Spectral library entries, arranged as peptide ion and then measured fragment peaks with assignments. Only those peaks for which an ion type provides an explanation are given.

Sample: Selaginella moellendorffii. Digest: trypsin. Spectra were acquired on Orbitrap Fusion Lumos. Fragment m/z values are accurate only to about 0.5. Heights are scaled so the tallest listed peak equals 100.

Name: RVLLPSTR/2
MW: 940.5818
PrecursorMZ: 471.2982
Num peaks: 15
175.24 4 y1
443.33 8 y4-NH3
454.44 11 a4
460.40 13 y4
462.74 100 parent-H2O²⁺
482.44 16 b4
483.41 5 b4+i
573.45 5 y5
666.57 7 b6
686.59 14 y6
687.62 4 y6+i
739.68 4 a7
767.66 11 b7
785.71 21 y7
786.69 8 y7+i
How sure: 99%